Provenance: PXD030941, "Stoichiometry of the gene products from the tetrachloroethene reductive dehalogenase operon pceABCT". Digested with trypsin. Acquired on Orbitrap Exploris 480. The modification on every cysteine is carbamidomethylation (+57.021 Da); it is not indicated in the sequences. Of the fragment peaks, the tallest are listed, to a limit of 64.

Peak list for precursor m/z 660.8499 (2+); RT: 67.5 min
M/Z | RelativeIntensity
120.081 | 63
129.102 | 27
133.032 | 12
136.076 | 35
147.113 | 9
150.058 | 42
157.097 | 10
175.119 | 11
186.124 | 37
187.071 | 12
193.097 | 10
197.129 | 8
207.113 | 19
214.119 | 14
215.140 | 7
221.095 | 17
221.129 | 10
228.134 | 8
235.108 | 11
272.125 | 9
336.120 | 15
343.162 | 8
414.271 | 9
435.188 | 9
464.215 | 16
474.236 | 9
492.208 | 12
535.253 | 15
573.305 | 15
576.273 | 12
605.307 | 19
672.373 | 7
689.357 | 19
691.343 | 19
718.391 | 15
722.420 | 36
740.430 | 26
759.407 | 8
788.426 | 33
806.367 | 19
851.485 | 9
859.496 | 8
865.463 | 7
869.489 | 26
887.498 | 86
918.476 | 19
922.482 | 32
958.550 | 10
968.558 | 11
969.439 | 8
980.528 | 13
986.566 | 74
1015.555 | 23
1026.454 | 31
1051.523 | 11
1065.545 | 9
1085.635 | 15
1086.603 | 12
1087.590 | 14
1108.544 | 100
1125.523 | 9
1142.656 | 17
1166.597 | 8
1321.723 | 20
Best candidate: SFAGGIVITANDR
Confidence in the match: probable
Mods: none | Elemental formula: C57H93N17O19 | Calculated monoisotopic mass: 1319.6834 Da | Precursor mass error: +1.4 ppm | Intensity explained: 15% | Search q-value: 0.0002 | Specificity: one end was not made by the enzyme | Residues whose order the peaks leave open: S1-F2, G4-I6, T9-D12
Assignments:
  120.081 imm. F
  175.119 y1+
  207.113 a2+
  235.108 b2+
  576.273 y5+
  689.357 y6+
  788.426 y7+
  1015.555 y10+